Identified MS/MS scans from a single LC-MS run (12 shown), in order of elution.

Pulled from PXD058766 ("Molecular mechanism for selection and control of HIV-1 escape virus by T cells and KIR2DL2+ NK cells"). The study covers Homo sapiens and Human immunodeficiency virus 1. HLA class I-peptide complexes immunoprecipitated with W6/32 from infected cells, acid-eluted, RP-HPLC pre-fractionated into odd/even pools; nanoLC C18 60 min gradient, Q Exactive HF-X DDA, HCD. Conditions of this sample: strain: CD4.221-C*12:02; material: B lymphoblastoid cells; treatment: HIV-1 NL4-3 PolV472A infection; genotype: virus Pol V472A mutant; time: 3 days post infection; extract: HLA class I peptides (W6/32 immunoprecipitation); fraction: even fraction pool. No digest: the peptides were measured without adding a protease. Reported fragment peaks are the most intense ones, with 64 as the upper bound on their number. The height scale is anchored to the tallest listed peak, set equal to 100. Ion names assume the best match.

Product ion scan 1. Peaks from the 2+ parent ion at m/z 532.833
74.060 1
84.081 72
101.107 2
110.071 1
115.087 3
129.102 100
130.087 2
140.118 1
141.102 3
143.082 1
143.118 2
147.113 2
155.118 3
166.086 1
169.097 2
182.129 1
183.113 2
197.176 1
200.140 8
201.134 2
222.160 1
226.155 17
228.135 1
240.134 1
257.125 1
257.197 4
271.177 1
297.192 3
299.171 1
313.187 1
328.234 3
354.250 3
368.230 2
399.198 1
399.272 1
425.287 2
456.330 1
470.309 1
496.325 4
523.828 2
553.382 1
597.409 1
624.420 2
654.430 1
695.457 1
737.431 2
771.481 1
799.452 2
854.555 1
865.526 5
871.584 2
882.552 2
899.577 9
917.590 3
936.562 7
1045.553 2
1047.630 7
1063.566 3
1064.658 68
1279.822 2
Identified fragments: 166.086 (y1 +F), 865.526 (y7), 936.562 (y8 +A), 200.140 (b2 +KA), 297.192 (b3 +P), 425.287 (b4 +K), 553.382 (b5 +K), 624.420 (b6 +A), 771.481 (b7 +F), 899.577 (b8 +K), 182.129 (b2-H2O), 183.113 (b2-NH3), 882.552 (b8-NH3), 101.107 (a1), 871.584 (a8), 523.828 (parent-H2O++), 1064.658 (parent), 84.081 (immonium K-NH3)
Candidate: KAPKKAFKF (prob. 0.90)
Calculated monoisotopic mass: 1063.6542 Da
Bond coverage: 8 of 8
Taxon: Homo sapiens
Precursor neutral mass: 1063.651 Da
Order not shown by the fragments: none

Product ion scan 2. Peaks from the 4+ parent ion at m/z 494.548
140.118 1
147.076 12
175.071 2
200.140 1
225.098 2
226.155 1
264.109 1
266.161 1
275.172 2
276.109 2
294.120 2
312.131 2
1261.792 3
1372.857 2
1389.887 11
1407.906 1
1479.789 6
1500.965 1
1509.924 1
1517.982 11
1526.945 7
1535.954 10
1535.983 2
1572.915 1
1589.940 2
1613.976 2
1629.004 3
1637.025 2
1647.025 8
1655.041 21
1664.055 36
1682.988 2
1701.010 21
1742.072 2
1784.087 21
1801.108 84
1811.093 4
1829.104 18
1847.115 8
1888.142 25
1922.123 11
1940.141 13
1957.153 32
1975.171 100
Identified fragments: 147.076 (y1 +Q), 275.172 (y2 +K), 1535.954 (y12), 1664.055 (y13 +K), 1801.108 (y14 +H), 1888.142 (y15 +S), 175.071 (b2 +SS), 312.131 (b3 +H), 1572.915 (b13), 1701.010 (b14 +K), 1829.104 (b15 +K), 1647.025 (y13-NH3), 1784.087 (y14-NH3), 294.120 (b3-H2O), 1682.988 (b14-H2O), 1811.093 (b15-H2O), 1975.171 (parent), 200.140 (internal AK), 225.098 (internal SH), 266.161 (internal HK)
Candidate: SSHKTFRIKRFLAKKQ (prob. 0.90)
Calculated monoisotopic mass: 1974.1639 Da
Bond coverage: 7 of 15
Taxon: Homo sapiens
Precursor neutral mass: 1974.163 Da
Order not shown by the fragments: T5-A13

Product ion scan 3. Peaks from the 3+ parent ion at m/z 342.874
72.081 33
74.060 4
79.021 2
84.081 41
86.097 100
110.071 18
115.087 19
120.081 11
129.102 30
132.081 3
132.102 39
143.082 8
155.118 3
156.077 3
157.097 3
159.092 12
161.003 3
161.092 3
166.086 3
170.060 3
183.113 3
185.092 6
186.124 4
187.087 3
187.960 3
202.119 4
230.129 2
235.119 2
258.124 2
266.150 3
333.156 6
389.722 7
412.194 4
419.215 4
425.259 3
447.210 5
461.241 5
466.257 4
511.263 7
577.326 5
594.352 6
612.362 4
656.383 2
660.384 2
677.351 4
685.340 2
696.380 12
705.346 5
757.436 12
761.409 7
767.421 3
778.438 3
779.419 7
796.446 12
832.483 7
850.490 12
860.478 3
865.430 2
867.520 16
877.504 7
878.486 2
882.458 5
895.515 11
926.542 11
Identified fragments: 132.102 (y1 +L), 612.362 (b5), 796.446 (b7 +PS), 895.515 (b8 +V), 183.113 (b2-NH3), 594.352 (b5-H2O), 778.438 (b7-H2O), 779.419 (b7-NH3), 389.722 (b7-H2O++), 877.504 (b8-H2O), 878.486 (b8-NH3), 867.520 (a8), 157.097 (internal PS-CO), 185.092 (internal PS), 235.119 (internal HP), 72.081 (immonium V), 84.081 (immonium K-NH3), 86.097 (immonium L/I), 110.071 (immonium H), 120.081 (immonium F)
Candidate: KAFKHPSVL (prob. 0.90)
Calculated monoisotopic mass: 1025.6022 Da
Bond coverage: 3 of 8
Taxon: Homo sapiens
Precursor neutral mass: 1025.600 Da
Order not shown by the fragments: K1-H5, P6-S7

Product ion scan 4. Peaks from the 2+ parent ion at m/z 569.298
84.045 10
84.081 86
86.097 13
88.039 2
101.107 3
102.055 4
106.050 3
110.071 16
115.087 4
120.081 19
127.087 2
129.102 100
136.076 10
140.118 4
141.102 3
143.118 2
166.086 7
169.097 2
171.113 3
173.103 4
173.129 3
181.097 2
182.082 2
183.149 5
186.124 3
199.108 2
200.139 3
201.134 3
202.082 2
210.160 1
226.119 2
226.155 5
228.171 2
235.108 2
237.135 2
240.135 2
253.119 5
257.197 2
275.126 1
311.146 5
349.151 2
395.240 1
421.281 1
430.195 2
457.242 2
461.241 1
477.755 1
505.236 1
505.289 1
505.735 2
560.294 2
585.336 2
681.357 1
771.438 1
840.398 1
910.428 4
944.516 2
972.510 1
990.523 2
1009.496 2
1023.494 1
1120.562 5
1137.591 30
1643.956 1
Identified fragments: 166.086 (y1 +F), 253.119 (y2 +S), 681.357 (y7), 910.428 (y9 +ND), 1009.496 (y10 +V), 228.171 (b2 +KV), 457.242 (b4 +ND), 585.336 (b5 +K), 771.438 (b7 +SV), 972.510 (b10 +GGS), 235.108 (y2-H2O), 349.151 (y4-H2O), 210.160 (b2-H2O), 477.755 (b10-H2O++), 101.107 (a1), 944.516 (a10), 560.294 (parent-H2O++), 1137.591 (parent), 84.081 (immonium K-NH3), 88.039 (immonium D), 120.081 (immonium F)
Candidate: KVNDKSVGGSF (prob. 0.90)
Calculated monoisotopic mass: 1136.5826 Da
Bond coverage: 7 of 10
Taxon: Homo sapiens
Precursor neutral mass: 1136.581 Da
Order not shown by the fragments: N3-D4, S6-V7

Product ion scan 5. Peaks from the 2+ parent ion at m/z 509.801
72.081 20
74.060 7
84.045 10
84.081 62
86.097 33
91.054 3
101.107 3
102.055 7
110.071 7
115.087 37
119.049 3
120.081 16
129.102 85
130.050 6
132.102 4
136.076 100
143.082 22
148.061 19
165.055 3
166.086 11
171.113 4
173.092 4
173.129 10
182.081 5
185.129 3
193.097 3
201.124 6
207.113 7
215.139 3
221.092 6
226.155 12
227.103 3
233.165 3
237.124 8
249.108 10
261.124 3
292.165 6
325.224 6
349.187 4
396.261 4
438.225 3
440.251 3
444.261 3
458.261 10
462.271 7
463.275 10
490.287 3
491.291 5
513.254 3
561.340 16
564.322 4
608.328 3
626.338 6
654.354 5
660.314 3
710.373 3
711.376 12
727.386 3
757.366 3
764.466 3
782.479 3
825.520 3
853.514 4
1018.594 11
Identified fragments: 166.086 (y1 +F), 237.124 (y2 +A), 561.340 (y5 +PKV), 458.261 (b4), 782.479 (b7 +PKV), 853.514 (b8 +A), 325.224 (b3-H2O), 440.251 (b4-H2O), 764.466 (b7-H2O), 101.107 (a1), 825.520 (a8), 1018.594 (parent), 72.081 (immonium V), 74.060 (immonium T), 84.081 (immonium K-NH3), 86.097 (immonium L/I), 120.081 (immonium F)
Candidate: KTIDPKVAF (prob. 0.90)
Calculated monoisotopic mass: 1017.5859 Da
Bond coverage: 3 of 8
Precursor neutral mass: 1017.587 Da
Order not shown by the fragments: K1-D4, P5-V7

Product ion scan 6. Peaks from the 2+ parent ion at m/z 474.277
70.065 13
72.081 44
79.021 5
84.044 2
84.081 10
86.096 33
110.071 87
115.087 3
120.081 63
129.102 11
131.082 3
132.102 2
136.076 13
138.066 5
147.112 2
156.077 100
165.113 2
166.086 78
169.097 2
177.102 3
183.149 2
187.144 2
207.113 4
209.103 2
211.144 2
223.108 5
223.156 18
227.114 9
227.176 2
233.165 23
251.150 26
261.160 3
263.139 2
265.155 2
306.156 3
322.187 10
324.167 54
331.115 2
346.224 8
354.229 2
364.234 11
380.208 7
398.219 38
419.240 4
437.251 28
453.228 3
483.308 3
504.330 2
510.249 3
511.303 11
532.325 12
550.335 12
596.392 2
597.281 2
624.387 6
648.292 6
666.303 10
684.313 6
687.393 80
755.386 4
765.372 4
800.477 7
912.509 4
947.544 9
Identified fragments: 156.077 (y1 +H), 227.114 (y2 +A), 324.167 (y3 +P), 437.251 (y4 +L), 550.335 (y5 +I), 687.393 (y6 +H), 800.477 (y7 +L), 261.160 (b2 +FL), 398.219 (b3 +H), 511.303 (b4 +I), 624.387 (b5 +L), 138.066 (y1-H2O), 209.103 (y2-H2O), 306.156 (y3-H2O), 419.240 (y4-H2O), 380.208 (b3-H2O), 233.165 (a2), 483.308 (a4), 596.392 (a5), 947.544 (parent), 169.097 (internal PA), 183.149 (internal LP-CO), 211.144 (internal LP), 223.156 (internal LH-CO), 227.176 (internal IL), 251.150 (internal LH), 364.234 (internal LHI), 70.065 (immonium P), 86.096 (immonium L/I), 110.071 (immonium H), 120.081 (immonium F)
Candidate: FLHILPAH (prob. 0.99)
Calculated monoisotopic mass: 946.5389 Da
Bond coverage: 7 of 7
Taxon: Homo sapiens
Precursor neutral mass: 946.539 Da
Order not shown by the fragments: none

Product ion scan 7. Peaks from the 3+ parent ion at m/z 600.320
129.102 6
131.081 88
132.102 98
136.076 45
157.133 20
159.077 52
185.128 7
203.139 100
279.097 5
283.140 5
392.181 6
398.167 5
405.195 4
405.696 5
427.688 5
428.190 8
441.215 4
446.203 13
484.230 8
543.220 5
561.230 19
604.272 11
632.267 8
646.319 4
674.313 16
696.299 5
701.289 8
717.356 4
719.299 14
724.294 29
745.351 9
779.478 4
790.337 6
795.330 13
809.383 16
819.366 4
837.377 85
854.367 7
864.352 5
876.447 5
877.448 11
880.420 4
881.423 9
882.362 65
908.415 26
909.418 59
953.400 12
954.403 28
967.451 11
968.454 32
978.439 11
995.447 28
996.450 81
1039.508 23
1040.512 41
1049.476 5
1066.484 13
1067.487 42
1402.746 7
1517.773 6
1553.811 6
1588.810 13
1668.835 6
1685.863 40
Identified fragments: 1402.746 (y13), 1517.773 (y14 +D), 1588.810 (y15 +A), 1685.863 (y16 +P), 779.478 (b7), 561.230 (y5-NH3), 1668.835 (y16-NH3)
Candidate: IPADLRIISANGCKVDN (prob. 0.90)
Calculated monoisotopic mass: 1797.9407 Da
Bond coverage: 5 of 16
Taxon: Homo sapiens
Precursor neutral mass: 1797.938 Da
Order not shown by the fragments: L5-I7, I8-N17

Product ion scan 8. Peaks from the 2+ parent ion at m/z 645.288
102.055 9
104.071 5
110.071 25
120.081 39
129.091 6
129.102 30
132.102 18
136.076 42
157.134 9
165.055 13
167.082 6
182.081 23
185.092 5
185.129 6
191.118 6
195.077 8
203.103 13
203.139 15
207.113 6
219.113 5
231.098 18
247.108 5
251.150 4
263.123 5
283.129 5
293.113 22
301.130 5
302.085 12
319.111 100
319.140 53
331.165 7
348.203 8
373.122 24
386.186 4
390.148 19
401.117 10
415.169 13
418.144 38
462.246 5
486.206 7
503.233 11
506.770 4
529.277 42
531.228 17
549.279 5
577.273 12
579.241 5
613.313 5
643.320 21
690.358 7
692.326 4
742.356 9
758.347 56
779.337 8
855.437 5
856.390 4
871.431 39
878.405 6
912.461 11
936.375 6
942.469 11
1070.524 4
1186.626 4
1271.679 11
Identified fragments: 182.081 (y1 +Y), 779.337 (b6), 878.405 (b7 +V), 293.113 (y2-H2O), 207.113 (a2), 102.055 (immonium E), 120.081 (immonium F), 136.076 (immonium Y)
Candidate: FSKDWDVTEY (prob. 0.90)
Calculated monoisotopic mass: 1288.5612 Da
Bond coverage: 3 of 9
Taxon: Homo sapiens
Precursor neutral mass: 1288.561 Da
Order not shown by the fragments: F1-D6, T8-E9

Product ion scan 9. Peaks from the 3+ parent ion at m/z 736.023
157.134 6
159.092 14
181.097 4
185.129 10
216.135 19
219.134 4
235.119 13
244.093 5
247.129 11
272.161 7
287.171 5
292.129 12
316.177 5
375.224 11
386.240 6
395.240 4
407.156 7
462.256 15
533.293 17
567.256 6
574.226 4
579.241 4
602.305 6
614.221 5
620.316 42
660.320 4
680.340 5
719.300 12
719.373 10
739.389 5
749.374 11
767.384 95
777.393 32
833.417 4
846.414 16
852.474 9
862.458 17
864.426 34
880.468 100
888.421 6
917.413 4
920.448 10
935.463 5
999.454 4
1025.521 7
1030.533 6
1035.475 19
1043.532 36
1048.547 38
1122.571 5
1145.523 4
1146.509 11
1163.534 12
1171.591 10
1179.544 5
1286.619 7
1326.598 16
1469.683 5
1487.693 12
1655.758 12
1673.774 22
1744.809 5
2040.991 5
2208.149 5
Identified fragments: 247.129 (y2 +VE), 375.224 (y3 +K), 462.256 (y4 +S), 533.293 (y5 +A), 719.373 (y6 +W), 833.417 (y7 +N), 920.448 (y8 +S), 1035.475 (y9 +D), 1163.534 (y10 +Q), 1326.598 (y11 +Y), 235.119 (b2 +HP), 620.316 (b6), 767.384 (b7 +F), 880.468 (b8 +L), 1043.532 (b9 +Y), 1171.591 (b10 +Q), 1286.619 (b11 +D), 1487.693 (b13 +SN), 1673.774 (b14 +W), 1744.809 (b15 +A), 1145.523 (y10-H2O), 1146.509 (y10-NH3), 316.177 (b3-H2O), 602.305 (b6-H2O), 749.374 (b7-H2O), 862.458 (b8-H2O), 1025.521 (b9-H2O), 1469.683 (b13-H2O), 1655.758 (b14-H2O), 2040.991 (b18-H2O), 739.389 (a7), 852.474 (a8), 216.135 (internal SK), 244.093 (internal QD), 287.171 (internal ASK), 292.129 (internal YQ), 386.240 (internal ASKV), 407.156 (internal YQD), 159.092 (immonium W)
Candidate: HPVTGQFLYQDSNWASKVE (prob. 0.99)
Calculated monoisotopic mass: 2205.0491 Da
Bond coverage: 13 of 18
Taxon: Homo sapiens
Precursor neutral mass: 2205.047 Da
Order not shown by the fragments: H1-P2, V3-Q6, V18-E19

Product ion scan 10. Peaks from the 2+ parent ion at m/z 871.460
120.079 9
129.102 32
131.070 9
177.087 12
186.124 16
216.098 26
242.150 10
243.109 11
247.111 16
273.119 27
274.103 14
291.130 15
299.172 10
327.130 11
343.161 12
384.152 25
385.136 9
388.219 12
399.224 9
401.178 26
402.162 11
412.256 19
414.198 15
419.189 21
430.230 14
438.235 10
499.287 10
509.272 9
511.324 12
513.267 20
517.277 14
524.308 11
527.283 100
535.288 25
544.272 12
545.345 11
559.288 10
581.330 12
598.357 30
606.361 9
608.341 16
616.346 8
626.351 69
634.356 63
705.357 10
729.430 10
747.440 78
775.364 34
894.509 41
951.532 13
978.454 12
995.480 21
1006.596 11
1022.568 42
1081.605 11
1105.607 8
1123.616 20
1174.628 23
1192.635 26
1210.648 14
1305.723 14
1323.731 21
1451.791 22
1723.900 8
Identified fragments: 177.087 (y2 +TG), 291.130 (y3 +N), 419.189 (y4 +Q), 995.480 (y10), 388.219 (b4), 535.288 (b5 +F), 634.356 (b6 +V), 747.440 (b7 +I), 894.509 (b8 +F), 951.532 (b9 +G), 1022.568 (b10 +A), 1123.616 (b11 +T), 1210.648 (b12 +S), 1323.731 (b13 +L), 1451.791 (b14 +Q), 273.119 (y3-H2O), 274.103 (y3-NH3), 401.178 (y4-H2O), 402.162 (y4-NH3), 978.454 (y10-NH3), 517.277 (b5-H2O), 616.346 (b6-H2O), 729.430 (b7-H2O), 1105.607 (b11-H2O), 1192.635 (b12-H2O), 1305.723 (b13-H2O), 606.361 (a6), 186.124 (internal GK), 216.098 (internal NT), 242.150 (internal LQ), 243.109 (internal QN), 430.230 (internal TSLQ), 120.079 (immonium F)
Candidate: TTGKFVIFGATSLQNTG (prob. 0.99)
Calculated monoisotopic mass: 1740.9046 Da
Bond coverage: 12 of 16
Taxon: Homo sapiens
Precursor neutral mass: 1740.905 Da
Order not shown by the fragments: T1-K4, T16-G17

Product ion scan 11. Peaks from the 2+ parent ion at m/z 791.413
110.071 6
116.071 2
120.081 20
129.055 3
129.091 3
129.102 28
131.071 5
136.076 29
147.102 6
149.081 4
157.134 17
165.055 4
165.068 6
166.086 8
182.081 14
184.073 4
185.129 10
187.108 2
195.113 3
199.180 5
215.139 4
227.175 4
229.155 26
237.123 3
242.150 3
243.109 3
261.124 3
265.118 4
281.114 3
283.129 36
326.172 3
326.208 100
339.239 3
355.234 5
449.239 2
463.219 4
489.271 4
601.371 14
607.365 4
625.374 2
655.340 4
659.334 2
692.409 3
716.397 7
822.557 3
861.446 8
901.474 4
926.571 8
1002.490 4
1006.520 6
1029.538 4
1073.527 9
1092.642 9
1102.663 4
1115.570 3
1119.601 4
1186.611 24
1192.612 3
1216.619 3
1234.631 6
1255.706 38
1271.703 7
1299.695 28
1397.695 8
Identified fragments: 182.081 (y1 +Y), 283.129 (y2 +T), 1006.520 (y8), 1119.601 (y9 +I), 1234.631 (y10 +D), 1397.695 (y11 +Y), 185.129 (b2 +AI), 463.219 (b4 +YD), 861.446 (b7 +IER), 1073.527 (b9 +PD), 1186.611 (b10 +L), 1299.695 (b11 +I), 265.118 (y2-H2O), 1216.619 (y10-H2O), 157.134 (a2), 1271.703 (a11), 326.172 (internal PDL), 136.076 (immonium Y)
Candidate: AIYDIERPDLITY (prob. 0.99)
Calculated monoisotopic mass: 1580.8086 Da
Bond coverage: 9 of 12
Taxon: Homo sapiens
Precursor neutral mass: 1580.811 Da
Order not shown by the fragments: A1-I2, E6-R7, P8-D9

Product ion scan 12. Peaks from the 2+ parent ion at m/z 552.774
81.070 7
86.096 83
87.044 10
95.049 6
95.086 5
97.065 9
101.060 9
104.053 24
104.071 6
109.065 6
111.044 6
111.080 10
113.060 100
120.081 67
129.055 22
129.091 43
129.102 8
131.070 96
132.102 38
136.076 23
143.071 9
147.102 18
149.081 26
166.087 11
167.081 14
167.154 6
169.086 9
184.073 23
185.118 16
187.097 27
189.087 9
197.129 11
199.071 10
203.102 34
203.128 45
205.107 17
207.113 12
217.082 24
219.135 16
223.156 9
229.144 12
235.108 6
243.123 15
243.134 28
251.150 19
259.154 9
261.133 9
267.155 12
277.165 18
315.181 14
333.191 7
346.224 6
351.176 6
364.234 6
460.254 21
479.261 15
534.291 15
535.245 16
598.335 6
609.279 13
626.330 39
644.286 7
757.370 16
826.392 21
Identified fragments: 132.102 (y1 +I), 251.150 (b2 +HL), 364.234 (b3 +I), 479.261 (b4 +D), 626.330 (b5 +F), 757.370 (b6 +M), 243.134 (y2-H2O), 346.224 (b3-H2O), 826.392 (b7-H2O), 223.156 (a2), 598.335 (a5), 86.096 (immonium L/I), 104.053 (immonium M), 120.081 (immonium F)
Candidate: HLIDFMSEI (prob. 0.99)
Calculated monoisotopic mass: 1103.5321 Da
Bond coverage: 6 of 8
Taxon: Homo sapiens
Precursor neutral mass: 1103.533 Da
Order not shown by the fragments: H1-L2, S7-E8